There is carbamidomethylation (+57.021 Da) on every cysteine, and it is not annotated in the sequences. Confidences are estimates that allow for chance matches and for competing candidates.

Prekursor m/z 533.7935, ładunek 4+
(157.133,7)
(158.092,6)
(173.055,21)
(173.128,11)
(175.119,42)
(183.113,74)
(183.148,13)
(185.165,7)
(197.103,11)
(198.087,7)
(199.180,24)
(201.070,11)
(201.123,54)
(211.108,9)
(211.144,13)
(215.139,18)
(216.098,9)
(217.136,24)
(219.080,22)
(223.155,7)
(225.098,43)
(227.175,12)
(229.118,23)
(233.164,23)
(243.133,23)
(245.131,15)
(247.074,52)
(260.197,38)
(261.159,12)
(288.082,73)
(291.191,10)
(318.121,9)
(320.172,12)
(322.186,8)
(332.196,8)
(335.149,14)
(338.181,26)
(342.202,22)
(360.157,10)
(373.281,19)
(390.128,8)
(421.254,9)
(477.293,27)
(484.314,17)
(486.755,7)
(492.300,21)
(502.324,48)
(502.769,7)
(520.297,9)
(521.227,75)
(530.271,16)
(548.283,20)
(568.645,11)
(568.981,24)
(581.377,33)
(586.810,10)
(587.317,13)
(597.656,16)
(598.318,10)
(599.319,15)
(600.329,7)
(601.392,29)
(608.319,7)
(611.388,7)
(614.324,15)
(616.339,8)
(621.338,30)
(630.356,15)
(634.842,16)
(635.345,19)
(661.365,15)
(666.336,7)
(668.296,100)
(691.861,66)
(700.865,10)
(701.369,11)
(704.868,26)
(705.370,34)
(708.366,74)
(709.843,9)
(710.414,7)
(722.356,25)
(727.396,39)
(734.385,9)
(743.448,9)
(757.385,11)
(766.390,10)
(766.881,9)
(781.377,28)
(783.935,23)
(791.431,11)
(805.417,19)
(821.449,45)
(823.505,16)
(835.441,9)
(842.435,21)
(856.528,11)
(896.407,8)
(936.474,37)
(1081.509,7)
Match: EVISHIGPRPEANMVELLK
Assignment confidence: 0.99
Mods: none
Monoisotopic mass: 2131.1460 Da
Share of listed intensity explained: 28%
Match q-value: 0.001
Protein match: Kinase, pfkB family (SPO3582, Q5LMI1)
Residues: 305-323
Taxon: Ruegeria pomeroyi
Order not shown by the fragments: E1-V2, G7-E11, A12-N13, L18-K19
Peak labels:
b13-H2O^2 691.86
a2 201.12
y4 502.32
y13^2 727.40
y2 260.20
y5 601.39
int. ISH 338.18
y14^2 783.94
b2 229.12
b3 342.20
b5-H2O 548.28
y17^3 635.35
y3 373.28
y4-H2O 484.31
b12-H2O^2 634.84
y16^3 597.66
b11-H2O^2 599.32
b6-H2O 661.37
int. ISH-H2O 320.17
b14-H2O^2 757.39
b13^2 iso1 701.37
y15^3 568.65
b14^2 766.39
b13^2 700.87
b2-H2O 211.11
b11^2 608.32
Looks chimeric with: MDLSEAVFR (2+, m/z 534.26): y1 175.12, b2 247.07, y2 322.19, b3 360.16, y3 421.25, y5 621.34, y6 708.37, y7 821.45, y8 936.47

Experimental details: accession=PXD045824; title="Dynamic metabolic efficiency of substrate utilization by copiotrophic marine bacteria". Species in the dataset: Alteromonas macleodii and Ruegeria pomeroyi DSS-3. Sample details: strain: DSS-3; material: cells; medium: acetate. Digestion protease: trypsin. Which instrument? Orbitrap Fusion.